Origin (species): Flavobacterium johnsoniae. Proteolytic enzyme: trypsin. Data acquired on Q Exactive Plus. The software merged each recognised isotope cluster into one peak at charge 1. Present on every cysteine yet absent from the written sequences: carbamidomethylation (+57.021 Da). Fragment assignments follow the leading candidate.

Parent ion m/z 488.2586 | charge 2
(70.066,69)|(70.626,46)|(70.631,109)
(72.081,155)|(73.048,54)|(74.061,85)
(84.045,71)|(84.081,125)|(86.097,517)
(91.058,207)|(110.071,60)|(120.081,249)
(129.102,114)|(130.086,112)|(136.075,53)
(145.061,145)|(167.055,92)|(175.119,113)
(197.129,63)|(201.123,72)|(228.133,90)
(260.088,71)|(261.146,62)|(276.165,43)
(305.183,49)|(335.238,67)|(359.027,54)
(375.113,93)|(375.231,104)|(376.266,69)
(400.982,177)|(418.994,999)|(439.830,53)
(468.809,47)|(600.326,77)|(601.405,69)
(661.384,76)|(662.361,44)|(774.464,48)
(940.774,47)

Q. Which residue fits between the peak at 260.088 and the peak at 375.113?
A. The difference is 115.025, which corresponds to aspartate (D), residue mass 115.027.

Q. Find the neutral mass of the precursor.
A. 974.503 Da [(m/z − 1.00728) × 2].

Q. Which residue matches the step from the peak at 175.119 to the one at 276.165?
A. Observed difference: 101.046. Matching residue: threonine (T). Residue mass: 101.048.

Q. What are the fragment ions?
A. 72.081 -> imm(V), 74.061 -> imm(T), 86.097 -> imm(L/I), 145.061 -> b(2), 175.119 -> y(1), 260.088 -> b(3), 276.165 -> y(2), 375.113 -> b(4), 375.231 -> y(3), 601.405 -> y(5)

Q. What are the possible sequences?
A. SGDDIIVTR (99%)

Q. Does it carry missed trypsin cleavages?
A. None were missed.

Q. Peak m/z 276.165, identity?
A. You are looking at y(2) at m/z 276.165, which corresponds to the last 2 residues (TR), charge 1+.

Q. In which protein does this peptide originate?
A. Dipeptidyl aminopeptidase/acylaminoacyl peptidase (SAMN05444388_111135, A0A1M5THK4), residues 328 to 336; number of other genes with the same peptide: 1.